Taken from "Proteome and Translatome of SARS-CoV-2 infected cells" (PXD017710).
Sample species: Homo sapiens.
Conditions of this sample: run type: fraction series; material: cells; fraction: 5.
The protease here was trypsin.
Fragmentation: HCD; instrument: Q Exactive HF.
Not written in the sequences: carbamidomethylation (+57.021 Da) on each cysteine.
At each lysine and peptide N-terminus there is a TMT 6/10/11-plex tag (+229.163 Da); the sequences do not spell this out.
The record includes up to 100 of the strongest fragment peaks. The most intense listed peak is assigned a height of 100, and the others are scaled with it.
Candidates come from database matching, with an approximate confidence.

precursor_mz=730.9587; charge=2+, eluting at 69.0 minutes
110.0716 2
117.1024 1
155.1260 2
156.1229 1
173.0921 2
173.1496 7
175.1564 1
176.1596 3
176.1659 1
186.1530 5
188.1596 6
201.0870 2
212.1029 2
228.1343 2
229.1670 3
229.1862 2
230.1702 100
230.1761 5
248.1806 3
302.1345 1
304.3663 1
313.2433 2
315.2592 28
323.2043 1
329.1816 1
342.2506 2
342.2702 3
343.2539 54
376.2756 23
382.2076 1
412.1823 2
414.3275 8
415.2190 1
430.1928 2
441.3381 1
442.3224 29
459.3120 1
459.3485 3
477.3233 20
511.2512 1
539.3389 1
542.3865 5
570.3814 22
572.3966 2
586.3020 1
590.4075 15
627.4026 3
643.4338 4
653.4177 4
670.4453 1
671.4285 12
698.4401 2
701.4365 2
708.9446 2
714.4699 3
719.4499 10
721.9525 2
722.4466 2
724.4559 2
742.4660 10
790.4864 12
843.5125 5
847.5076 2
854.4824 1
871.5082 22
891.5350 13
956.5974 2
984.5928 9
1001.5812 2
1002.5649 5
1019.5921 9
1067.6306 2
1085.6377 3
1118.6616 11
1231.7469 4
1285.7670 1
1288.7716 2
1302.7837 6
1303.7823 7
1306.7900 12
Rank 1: LVQTAELTK
Match confidence: 99%
Bond coverage: 8 of 8
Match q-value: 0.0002
Precursor neutral mass: 1459.903 Da
Fragment annotation: 376.2756 y1 | 477.3233 y2 | 590.4075 y3 | 719.4499 y4 | 790.4864 y5 | 891.5350 y6 | 1019.5921 y7 | 1118.6616 y8 | 343.2539 b1 | 442.3224 b2 | 570.3814 b3 | 671.4285 b4 | 742.4660 b5 | 871.5082 b6 | 984.5928 b7 | 1085.6377 b8 | 459.3120 y2-18 | 572.3966 y3-18 | 701.4365 y4-18 | 1001.5812 y7-18 | 1002.5649 y7-17 | 653.4177 b4-18 | 724.4559 b5-18 | 854.4824 b6-17 | 1067.6306 b8-18 | 315.2592 a1 | 414.3275 a2 | 542.3865 a3 | 643.4338 a4 | 714.4699 a5 | 843.5125 a6 | 956.5974 a7 | 721.9525 parent-18^2 | 722.4466 parent-17^2 | 173.0921 internal TA | 201.0870 internal AE | 228.1343 internal VQ | 302.1345 internal TAE | 329.1816 internal VQT | 415.2190 internal TAEL | 430.1928 internal QTAE | 230.1702 cleaved tag